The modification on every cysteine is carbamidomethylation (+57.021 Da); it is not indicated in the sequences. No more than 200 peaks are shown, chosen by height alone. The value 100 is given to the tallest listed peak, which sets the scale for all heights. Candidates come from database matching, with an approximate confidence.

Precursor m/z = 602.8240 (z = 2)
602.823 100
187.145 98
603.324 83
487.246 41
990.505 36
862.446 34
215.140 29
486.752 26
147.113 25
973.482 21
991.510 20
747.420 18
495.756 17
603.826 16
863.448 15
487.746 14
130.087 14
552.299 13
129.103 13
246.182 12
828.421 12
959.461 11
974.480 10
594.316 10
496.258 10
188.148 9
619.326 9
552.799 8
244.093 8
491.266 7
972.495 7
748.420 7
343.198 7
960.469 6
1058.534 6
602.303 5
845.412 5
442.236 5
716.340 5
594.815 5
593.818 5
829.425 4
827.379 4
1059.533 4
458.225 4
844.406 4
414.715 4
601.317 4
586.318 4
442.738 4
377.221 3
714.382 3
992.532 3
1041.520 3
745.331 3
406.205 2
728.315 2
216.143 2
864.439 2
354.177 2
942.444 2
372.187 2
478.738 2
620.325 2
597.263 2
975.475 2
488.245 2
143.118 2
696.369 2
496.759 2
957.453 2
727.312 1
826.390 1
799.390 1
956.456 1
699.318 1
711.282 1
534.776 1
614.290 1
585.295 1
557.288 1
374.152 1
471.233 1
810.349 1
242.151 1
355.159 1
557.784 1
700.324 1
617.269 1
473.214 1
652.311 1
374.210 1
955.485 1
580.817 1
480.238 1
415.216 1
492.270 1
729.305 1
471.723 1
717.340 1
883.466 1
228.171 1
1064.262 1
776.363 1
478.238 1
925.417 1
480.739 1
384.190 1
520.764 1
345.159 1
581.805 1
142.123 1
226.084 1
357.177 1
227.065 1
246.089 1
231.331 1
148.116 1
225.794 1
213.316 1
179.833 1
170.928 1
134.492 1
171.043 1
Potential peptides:
- TLQDKQNMVK (prob. 99%)
Calculated monoisotopic mass: 1203.6282 Da; Precursor error: +4.4 ppm; Explained intensity: 88%; Backbone bonds with an ion: 9 of 9; Protein match: Sorting nexin-9 (SNX9, Q9Y5X1); Location: 530-539; Measured neutral mass: 1203.633 Da
Fragment annotation: [(147.113, "y1"), (246.182, "y2"), (377.221, "y3"), (491.266, "y4"), (619.326, "y5"), (747.420, "y6"), (374.210, "y6^2"), (862.446, "y7"), (990.505, "y8"), (495.756, "y8^2"), (552.299, "y9^2"), (215.140, "b2"), (343.198, "b3"), (458.225, "b4"), (586.318, "b5"), (714.382, "b6"), (828.421, "b7"), (414.715, "b7^2"), (959.461, "b8"), (480.238, "b8^2"), (1058.534, "b9"), (129.103, "y1-H2O"), (130.087, "y1-NH3"), (228.171, "y2-H2O"), (845.412, "y7-NH3"), (972.495, "y8-H2O"), (973.482, "y8-NH3"), (486.752, "y8-H2O^2"), (487.246, "y8-NH3^2"), (696.369, "b6-H2O"), (406.205, "b7-NH3^2"), (942.444, "b8-NH3"), (471.233, "b8-H2O^2"), (471.723, "b8-NH3^2"), (520.764, "b9-H2O^2"), (187.145, "a2"), (593.818, "parent-H2O^2"), (602.823, "parent^2"), (242.151, "internal-LQ"), (244.093, "internal-QD"), (246.089, "internal-NM"), (345.159, "internal-NMV"), (357.177, "internal-LQD"), (372.187, "internal-QDK"), (374.152, "internal-QNM"), (148.116, "y1 isotope"), (188.148, "a2 isotope"), (216.143, "b2 isotope"), (415.216, "b7^2 isotope"), (480.739, "b8^2 isotope"), (487.746, "y8-NH3^2 isotope"), (488.245, "y8-NH3^2 2nd isotope"), (492.270, "y4 isotope"), (496.258, "y8^2 isotope"), (496.759, "y8^2 2nd isotope"), (552.799, "y9^2 isotope"), (603.324, "parent^2 isotope"), (603.826, "parent^2 2nd isotope"), (620.325, "y5 isotope"), (748.420, "y6 isotope"), (829.425, "b7 isotope"), (863.448, "y7 isotope"), (960.469, "b8 isotope"), (974.480, "y8-NH3 isotope"), (975.475, "y8-NH3 2nd isotope"), (991.510, "y8 isotope"), (1059.533, "b9 isotope")]

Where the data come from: Species: Homo sapiens. Precursors were fragmented using HCD.